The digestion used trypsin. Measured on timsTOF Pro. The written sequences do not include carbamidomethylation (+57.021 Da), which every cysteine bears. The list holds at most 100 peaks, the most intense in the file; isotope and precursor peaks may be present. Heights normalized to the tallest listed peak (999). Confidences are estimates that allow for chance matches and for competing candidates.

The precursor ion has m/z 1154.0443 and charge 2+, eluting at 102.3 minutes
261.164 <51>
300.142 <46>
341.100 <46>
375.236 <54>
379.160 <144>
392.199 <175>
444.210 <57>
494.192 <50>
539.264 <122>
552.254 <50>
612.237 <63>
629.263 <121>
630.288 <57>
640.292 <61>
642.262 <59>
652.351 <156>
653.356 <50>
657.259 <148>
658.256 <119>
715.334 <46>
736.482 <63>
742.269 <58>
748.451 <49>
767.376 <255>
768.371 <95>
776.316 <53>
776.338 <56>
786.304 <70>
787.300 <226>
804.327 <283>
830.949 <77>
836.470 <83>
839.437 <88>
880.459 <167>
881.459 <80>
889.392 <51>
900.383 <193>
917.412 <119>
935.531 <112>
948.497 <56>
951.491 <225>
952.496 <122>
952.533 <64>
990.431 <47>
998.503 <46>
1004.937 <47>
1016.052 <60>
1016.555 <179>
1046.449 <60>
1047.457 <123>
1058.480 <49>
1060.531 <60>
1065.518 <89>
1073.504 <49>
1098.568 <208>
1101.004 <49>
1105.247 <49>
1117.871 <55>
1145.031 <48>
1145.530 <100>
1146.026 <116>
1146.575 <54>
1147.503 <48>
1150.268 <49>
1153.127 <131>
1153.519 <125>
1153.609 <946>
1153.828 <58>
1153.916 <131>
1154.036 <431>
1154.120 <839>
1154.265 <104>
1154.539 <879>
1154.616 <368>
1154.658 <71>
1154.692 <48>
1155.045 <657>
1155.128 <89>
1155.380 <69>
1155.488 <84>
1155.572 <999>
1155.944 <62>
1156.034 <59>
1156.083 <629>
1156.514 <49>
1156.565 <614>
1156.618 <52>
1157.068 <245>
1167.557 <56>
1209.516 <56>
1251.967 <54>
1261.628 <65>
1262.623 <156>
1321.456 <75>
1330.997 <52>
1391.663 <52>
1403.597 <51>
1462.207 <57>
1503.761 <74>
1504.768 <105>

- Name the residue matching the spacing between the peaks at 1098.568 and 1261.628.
  A residue mass of 163.063, that of tyrosine (Y), matches the observed gap of 163.060.

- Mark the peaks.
  392.199 = y3 +MNK | 539.264 = y4 +F | 652.351 = y5 +L | 767.376 = y6 +D | 880.459 = y7 +L | 951.491 = y8 +A | 1098.568 = y9 +F | 1261.628 = y10 +Y | 1503.761 = y12 +IE | 379.160 = b3 +YNT | 494.192 = b4 +D | 657.259 = b5 +Y | 804.327 = b6 +F | 917.412 = b7 +I | 1046.449 = b8 +E | 1209.516 = b9 +Y | 786.304 = b6-H2O | 787.300 = b6-NH3 | 900.383 = b7-NH3 | 629.263 = a5 | 1145.031 = parent-H2O++ | 1145.530 = parent-NH3++ | 1154.036 = parent++ | 653.356 = y5 iso1 | 658.256 = b5 iso1 | 881.459 = y7 iso1 | 952.496 = y8 iso1 | 1146.026 = parent-NH3++ iso1 | 1154.539 = parent++ iso1 | 1504.768 = y12 iso1

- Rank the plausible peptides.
  YNTDYFIEYFALDLFMNK
Confidence: 0.99

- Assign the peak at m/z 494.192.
  It is b4 at m/z 494.192: the first 4 residues (YNTD), charge 1+.

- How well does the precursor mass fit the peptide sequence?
  theoretical_mz=1154.0376; error=+5.8 ppm.

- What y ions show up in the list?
  y3, y4, y5, y6, y7, y8, y9, y10 and y12.